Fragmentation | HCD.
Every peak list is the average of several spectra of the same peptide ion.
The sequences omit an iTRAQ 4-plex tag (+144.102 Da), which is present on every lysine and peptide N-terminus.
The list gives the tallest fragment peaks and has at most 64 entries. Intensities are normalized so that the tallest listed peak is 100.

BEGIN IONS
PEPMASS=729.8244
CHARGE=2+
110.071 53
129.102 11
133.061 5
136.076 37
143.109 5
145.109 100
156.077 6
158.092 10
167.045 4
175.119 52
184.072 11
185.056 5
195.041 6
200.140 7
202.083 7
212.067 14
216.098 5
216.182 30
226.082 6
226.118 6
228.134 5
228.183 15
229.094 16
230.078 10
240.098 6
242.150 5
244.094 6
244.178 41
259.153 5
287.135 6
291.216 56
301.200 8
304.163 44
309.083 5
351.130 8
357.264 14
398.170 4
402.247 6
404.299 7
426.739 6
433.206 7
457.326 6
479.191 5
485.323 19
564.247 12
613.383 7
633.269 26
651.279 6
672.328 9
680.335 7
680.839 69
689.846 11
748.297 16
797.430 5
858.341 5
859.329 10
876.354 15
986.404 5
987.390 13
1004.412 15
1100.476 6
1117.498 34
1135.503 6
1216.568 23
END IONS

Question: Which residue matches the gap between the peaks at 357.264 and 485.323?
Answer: Delta = 128.059; match: glutamine (Q) (residue mass 128.059).

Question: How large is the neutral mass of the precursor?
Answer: 1457.634 Da, found by subtracting 1.00728 from the m/z and multiplying the difference by 2.

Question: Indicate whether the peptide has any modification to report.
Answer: Yes. To be listed: phosphorylation on S6.

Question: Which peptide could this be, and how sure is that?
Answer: VLQQDS[Phospho]MEER
Confidence: 0.99

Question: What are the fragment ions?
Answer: 145.109 is whole tag, 158.092 is y1-NH3, 175.119 is y1, 216.098 is int. QD-CO, 216.182 is a1, 242.150 is int. LQ, 244.094 is int. QD, 244.178 is b1, 287.135 is y2-NH3, 304.163 is y2, 357.264 is b2, 433.206 is y3, 457.326 is a3, 485.323 is b3, 564.247 is y4, 613.383 is b4, 633.269 is y5-H3PO4, 680.839 is p-H3PO4^2, 748.297 is y6-H3PO4, 797.430 is b6-H3PO4, 876.354 is y7-H3PO4, 1004.412 is y8-H3PO4, 1117.498 is y9-H3PO4